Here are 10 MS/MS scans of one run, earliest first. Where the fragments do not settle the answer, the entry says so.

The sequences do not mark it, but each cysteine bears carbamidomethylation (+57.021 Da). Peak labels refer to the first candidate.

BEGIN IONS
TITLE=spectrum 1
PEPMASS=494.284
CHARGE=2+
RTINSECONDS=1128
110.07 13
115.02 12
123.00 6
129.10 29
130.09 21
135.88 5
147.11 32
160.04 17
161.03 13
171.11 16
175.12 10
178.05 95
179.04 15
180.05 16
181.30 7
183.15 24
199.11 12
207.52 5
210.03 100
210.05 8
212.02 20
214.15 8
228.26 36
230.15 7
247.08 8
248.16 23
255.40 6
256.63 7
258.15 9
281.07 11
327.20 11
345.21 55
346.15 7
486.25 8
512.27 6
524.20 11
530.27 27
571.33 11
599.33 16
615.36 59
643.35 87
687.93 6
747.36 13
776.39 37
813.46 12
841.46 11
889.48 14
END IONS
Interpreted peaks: none
Putative IDs: unidentified

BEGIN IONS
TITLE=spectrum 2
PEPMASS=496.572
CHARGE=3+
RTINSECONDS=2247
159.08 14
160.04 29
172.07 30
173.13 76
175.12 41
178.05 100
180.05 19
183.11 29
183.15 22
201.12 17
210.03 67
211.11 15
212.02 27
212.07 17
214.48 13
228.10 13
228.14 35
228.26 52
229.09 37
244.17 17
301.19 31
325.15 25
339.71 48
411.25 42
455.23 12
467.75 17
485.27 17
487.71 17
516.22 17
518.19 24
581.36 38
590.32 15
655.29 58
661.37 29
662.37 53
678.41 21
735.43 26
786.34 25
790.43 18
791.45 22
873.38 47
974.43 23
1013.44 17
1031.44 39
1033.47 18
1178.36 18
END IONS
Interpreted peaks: none
Putative IDs: no reliable match

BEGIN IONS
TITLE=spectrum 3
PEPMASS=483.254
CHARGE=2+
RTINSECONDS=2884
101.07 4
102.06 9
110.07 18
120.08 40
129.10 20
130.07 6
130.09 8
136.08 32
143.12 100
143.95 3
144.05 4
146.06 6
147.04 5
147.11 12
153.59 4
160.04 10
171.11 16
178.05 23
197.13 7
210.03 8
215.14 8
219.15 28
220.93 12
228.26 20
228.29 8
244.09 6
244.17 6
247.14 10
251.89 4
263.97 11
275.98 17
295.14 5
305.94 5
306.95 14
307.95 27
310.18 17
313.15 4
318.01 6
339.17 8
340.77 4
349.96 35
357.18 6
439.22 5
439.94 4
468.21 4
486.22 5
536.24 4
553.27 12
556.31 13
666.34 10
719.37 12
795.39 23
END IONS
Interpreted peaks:
* 143.12 = a2
* 136.08 = imm. Y
* 795.39 = y6
* 129.10 = y1-H2O
* 310.18 = y2
* 171.11 = b2
* 553.27 = y4
* 147.11 = y1
* 102.06 = imm. E
* 130.09 = y1-NH3
* 339.17 = int(EIN-H2O)
* 357.18 = int(EIN)
* 439.22 = y3
* 486.22 = int(EINE)
* 536.24 = y4-NH3
Putative IDs: {"GIEINEYK": "95%"}
Monoisotopic mass: 964.4866 Da
Intensity explained: 40%

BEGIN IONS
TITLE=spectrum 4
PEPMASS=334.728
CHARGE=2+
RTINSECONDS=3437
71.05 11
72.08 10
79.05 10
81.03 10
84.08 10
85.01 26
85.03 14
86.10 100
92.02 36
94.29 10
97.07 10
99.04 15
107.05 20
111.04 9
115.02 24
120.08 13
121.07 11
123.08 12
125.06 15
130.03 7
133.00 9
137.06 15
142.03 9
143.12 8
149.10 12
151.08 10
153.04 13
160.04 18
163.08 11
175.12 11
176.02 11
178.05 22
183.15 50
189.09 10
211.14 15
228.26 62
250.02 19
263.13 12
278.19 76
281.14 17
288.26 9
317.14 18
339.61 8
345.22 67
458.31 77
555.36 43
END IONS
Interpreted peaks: none
Putative IDs: unidentified

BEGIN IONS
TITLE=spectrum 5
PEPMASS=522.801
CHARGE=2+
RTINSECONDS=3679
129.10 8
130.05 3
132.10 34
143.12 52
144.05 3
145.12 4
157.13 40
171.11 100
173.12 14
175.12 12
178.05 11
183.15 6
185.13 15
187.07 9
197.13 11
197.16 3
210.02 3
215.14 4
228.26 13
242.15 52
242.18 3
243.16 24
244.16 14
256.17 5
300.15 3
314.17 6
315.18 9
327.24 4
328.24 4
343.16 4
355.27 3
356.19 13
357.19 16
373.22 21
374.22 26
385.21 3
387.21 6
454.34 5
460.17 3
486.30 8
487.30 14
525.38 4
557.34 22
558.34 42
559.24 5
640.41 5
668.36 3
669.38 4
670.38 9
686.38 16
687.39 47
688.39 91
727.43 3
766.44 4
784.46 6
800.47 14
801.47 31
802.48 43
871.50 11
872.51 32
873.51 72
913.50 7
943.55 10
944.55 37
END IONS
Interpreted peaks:
* 132.10 = y1
* 913.50 = b9
* 784.46 = b8
* 454.34 = b4
* 640.41 = b6
* 525.38 = b5
* 766.44 = b8-H2O
* 355.27 = b3
* 300.15 = y3-H2O
* 727.43 = b7
Putative IDs: {"KIIVADSGEL": "90%"}
Monoisotopic mass: 1043.5863 Da
Intensity explained: 7%

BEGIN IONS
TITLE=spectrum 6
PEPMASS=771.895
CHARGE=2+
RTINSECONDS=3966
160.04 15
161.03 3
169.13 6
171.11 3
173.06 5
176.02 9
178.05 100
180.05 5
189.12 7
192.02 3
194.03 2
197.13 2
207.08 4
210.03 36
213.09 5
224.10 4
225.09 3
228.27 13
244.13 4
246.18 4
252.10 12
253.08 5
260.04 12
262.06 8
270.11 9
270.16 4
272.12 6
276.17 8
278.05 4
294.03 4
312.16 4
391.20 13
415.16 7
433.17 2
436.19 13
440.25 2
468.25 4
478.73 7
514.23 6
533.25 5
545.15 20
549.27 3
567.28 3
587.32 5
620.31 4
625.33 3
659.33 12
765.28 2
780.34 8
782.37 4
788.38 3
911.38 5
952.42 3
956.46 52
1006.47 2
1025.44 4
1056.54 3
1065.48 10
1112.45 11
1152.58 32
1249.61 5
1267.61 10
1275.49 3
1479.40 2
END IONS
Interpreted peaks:
* 956.46 = y9
* 1152.58 = y11
* 391.20 = b3
* 659.33 = y6
* 1267.61 = y12
* 276.17 = b2
* 478.73 = y9++
* 1249.61 = y12-H2O
* 587.32 = b5
* 312.16 = int(DPV)
* 788.38 = y7
Putative IDs: {"FKDPVPAEPWSGGR": "40%"}

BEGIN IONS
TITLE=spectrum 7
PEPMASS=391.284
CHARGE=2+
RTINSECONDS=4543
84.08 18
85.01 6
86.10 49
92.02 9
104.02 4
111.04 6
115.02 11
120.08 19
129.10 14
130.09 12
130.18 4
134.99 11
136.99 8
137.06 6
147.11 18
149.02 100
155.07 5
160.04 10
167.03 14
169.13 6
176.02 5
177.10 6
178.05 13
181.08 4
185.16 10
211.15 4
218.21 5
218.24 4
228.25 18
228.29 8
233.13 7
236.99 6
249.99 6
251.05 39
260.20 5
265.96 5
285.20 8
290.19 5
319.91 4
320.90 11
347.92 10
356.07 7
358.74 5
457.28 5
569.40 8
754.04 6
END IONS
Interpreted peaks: none
Putative IDs: no confident match

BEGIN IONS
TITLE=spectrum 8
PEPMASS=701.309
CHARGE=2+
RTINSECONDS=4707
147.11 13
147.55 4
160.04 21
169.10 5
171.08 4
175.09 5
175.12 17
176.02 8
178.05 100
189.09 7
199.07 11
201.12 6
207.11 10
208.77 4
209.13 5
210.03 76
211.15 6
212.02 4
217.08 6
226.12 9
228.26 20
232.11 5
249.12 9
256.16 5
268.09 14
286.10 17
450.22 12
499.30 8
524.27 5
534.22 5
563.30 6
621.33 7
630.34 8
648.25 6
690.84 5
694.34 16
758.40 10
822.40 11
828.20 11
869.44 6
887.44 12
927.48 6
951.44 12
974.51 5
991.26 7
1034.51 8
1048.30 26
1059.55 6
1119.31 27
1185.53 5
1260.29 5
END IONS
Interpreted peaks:
* 286.10 = b3-H2O
* 175.12 = y1
* 694.34 = y5
* 887.44 = y7-CH4SO
* 450.22 = y3
* 951.44 = y7
* 199.07 = b2-H2O
* 822.40 = y6
* 758.40 = y6-CH4SO
* 1034.51 = y8-CH4SO
* 630.34 = y5-CH4SO
* 499.30 = y4-CH4SO
* 189.09 = a2
* 563.30 = y4
* 217.08 = b2
* 1185.53 = y9
Putative IDs: {"DTSFEQMIM(ox)QR": "98%"}
Monoisotopic mass: 1400.6064 Da
Intensity explained: 26%

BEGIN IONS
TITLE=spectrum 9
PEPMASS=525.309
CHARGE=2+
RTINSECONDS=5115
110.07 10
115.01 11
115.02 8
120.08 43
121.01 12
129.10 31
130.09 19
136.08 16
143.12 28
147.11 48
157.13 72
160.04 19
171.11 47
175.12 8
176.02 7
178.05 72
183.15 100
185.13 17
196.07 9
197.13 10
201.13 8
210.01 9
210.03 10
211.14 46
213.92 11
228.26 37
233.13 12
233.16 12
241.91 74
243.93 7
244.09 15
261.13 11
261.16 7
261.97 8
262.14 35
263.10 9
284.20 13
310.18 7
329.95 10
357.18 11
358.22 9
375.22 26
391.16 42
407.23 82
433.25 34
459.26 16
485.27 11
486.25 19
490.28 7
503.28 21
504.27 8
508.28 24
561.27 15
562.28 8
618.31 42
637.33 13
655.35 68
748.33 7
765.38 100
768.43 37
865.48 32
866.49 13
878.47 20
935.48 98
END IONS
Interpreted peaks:
* 407.23 = y3
* 157.13 = a2
* 655.35 = y5
* 147.11 = y1
* 120.08 = imm. F
* 768.43 = y6
* 433.25 = y7++
* 865.48 = y7
* 129.10 = y1-H2O
* 508.28 = y4
* 130.09 = y1-NH3
* 185.13 = b2
* 136.08 = imm. Y
* 459.26 = int(PIFT)
* 637.33 = y5-H2O
* 358.22 = int(PIF)
* 310.18 = y2
Putative IDs: {"AIPIFTPYK": "90%"}
Monoisotopic mass: 1048.5957 Da
Intensity explained: 34%

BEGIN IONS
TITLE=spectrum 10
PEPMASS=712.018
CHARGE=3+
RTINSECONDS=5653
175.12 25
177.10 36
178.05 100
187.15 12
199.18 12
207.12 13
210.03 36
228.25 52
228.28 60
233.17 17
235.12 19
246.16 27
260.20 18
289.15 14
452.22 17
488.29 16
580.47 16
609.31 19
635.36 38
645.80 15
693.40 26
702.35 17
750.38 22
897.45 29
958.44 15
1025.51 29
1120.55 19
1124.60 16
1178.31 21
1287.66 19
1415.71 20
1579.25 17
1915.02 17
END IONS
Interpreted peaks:
* 635.36 = y5
* 897.45 = y7
* 1025.51 = y8
* 246.16 = y2
* 175.12 = y1
* 750.38 = y6
* 1415.71 = y11
* 1287.66 = y10
* 488.29 = y4
Putative IDs: {"AALDNPHQYVQFDFLEAR": "99%"}
Monoisotopic mass: 2133.0280 Da
Intensity explained: 27%

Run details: The analysed material came from Temnothorax nylanderi. Haemolymph in ammonium bicarbonate, reduced (DTT), alkylated (iodoacetamide), LysC/trypsin digested, C18 StageTip; nanoLC 50 cm C18, 90 min gradient, Orbitrap Exploris 480 Top20 DDA with HCD. Digestion: trypsin. These are HCD spectra.